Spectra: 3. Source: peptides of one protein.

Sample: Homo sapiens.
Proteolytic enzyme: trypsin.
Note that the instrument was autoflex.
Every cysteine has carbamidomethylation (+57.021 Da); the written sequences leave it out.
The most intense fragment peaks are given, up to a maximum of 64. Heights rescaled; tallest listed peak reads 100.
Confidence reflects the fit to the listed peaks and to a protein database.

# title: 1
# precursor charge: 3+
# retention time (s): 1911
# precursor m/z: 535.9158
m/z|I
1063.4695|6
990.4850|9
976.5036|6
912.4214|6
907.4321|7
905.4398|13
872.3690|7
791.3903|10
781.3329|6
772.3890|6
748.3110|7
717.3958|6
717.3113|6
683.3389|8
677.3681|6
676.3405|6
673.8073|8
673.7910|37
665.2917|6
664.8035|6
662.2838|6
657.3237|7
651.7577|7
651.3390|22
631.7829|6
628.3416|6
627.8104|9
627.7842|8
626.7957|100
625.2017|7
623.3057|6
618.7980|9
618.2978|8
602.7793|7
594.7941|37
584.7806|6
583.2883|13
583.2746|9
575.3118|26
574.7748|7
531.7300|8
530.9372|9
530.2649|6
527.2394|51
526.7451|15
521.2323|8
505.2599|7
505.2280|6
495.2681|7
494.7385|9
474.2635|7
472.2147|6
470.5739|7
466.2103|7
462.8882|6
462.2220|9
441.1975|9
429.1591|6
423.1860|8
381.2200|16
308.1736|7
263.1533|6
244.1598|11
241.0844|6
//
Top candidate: [Gln->pyro-Glu]-QEISIM[Oxidation]NCLHHPK (secure, 99%)
Matched peaks: y(3) +HPK (381.2200); y(6) +CLH (791.3903); y(7) +N (905.4398); y(8)²⁺ +M[Oxidation] (526.7451); y(9)²⁺ +I (583.2883); y(10)²⁺ +S (626.7957); y(11)²⁺ +I (683.3389); b(2) +[Gln->pyro-Glu]-QE (241.0844); b(4) +IS (441.1975); y(8)-CH4SO²⁺ (494.7385); y(9)-NH3²⁺ (574.7748); y(10)-NH3²⁺ (618.2978); y(11)-CH4SO²⁺ (651.3390); b(4)-H2O (423.1860); y(10)-NH3²⁺ 13C (618.7980)

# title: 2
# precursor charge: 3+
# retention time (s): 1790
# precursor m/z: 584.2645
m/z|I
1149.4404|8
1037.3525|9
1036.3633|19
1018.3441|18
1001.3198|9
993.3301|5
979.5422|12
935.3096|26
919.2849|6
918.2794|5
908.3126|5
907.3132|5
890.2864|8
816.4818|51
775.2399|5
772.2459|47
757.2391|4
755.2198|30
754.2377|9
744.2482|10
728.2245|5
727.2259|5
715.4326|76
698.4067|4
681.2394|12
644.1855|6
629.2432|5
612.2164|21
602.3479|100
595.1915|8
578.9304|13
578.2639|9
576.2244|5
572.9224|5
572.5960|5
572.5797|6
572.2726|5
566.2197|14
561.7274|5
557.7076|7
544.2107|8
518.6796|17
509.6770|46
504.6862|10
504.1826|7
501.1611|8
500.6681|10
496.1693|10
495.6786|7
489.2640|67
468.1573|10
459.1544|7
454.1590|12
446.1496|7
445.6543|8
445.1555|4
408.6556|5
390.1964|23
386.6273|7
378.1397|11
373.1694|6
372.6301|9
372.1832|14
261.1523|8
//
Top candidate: QEHCGCYTLLVENK (secure, 99%)
Matched peaks: y(2) +NK (261.1523); y(3) +E (390.1964); y(4) +V (489.2640); y(5) +L (602.3479); y(6) +L (715.4326); y(7) +T (816.4818); y(8) +Y (979.5422); b(5) (612.2164); b(6) +C (772.2459); b(6)²⁺ (386.6273); b(7) +Y (935.3096); b(7)²⁺ (468.1573); b(8) +T (1036.3633); b(8)²⁺ (518.6796); b(9) +L (1149.4404); y(3)-H2O (372.1832); y(3)-NH3 (373.1694); y(6)-NH3 (698.4067); b(3)-NH3 (378.1397); b(5)-NH3 (595.1915); b(6)-H2O (754.2377); b(6)-NH3 (755.2198); b(7)-NH3 (918.2794); b(7)-H2O²⁺ (459.1544); b(8)-H2O (1018.3441); b(8)-H2O²⁺ (509.6770); b(9)-H2O²⁺ (566.2197); a(6) (744.2482); a(7) (907.3132); prec-H2O³⁺ (578.2639); a(7) 13C (908.3126); b(7)-NH3 13C (919.2849)

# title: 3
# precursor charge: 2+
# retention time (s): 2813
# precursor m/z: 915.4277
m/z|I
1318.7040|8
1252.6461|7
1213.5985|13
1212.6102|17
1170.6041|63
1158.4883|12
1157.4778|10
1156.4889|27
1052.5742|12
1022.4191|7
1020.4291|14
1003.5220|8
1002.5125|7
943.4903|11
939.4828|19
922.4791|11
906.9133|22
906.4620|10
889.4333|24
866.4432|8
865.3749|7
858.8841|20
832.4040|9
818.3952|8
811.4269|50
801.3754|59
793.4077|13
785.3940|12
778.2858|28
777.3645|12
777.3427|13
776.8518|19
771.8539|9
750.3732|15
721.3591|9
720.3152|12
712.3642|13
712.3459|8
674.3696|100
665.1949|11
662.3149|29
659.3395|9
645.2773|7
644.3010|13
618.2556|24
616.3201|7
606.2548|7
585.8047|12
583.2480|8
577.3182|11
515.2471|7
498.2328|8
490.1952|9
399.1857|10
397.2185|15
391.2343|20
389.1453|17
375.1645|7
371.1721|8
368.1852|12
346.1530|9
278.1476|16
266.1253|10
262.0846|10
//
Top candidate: LDCTQCLQHPWLMK (secure, 99%)
Matched peaks: y(3) +LMK (391.2343); y(4) +W (577.3182); y(5) +P (674.3696); y(6) +H (811.4269); y(7) +Q (939.4828); y(8) +L (1052.5742); y(9) +C (1212.6102); y(11)²⁺ +TQ (721.3591); y(12)²⁺ +C (801.3754); y(13)²⁺ +D (858.8841); b(3) +LDC (389.1453); b(4) +T (490.1952); b(5) +Q (618.2556); b(6) +C (778.2858); b(9) +LQH (1156.4889); b(11)²⁺ +PW (720.3152); b(12)²⁺ +L (776.8518); y(10)-NH3²⁺ (662.3149); y(11)-H2O²⁺ (712.3459); prec-NH3²⁺ (906.9133); int. CT (262.0846); int. QH (266.1253)

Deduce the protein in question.
Myosin light chain kinase, smooth muscle (MYLK, Q15746).